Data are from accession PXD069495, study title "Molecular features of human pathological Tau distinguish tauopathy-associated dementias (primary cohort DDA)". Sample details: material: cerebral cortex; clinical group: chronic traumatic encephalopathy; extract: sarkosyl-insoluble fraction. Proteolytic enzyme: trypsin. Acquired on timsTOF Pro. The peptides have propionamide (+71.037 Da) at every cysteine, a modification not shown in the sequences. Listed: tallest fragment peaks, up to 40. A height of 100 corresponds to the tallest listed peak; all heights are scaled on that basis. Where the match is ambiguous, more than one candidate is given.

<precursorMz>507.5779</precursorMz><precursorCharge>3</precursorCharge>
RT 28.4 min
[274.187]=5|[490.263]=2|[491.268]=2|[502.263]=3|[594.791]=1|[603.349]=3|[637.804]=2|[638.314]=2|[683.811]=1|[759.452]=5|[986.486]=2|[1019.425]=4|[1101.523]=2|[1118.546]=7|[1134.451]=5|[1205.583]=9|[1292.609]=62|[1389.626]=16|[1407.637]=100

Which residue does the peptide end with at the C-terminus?
That is arginine (R).

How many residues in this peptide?
Length: 13 residues.

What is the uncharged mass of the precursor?
Computed: 1519.712 Da. Method: (m/z − 1.00728) × 3.

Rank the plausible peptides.
IDSSDEDRISEVR - 99%

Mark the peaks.
y2 (274.187) | y4 (490.263) | y8^2 (502.263) | y5 (603.349) | y11-18^2 (637.804) | y6 (759.452) | y8-17 (986.486) | y9-17 (1101.523) | y9 (1118.546) | y10 (1205.583) | y11 (1292.609) | y12-18 (1389.626) | y12 (1407.637)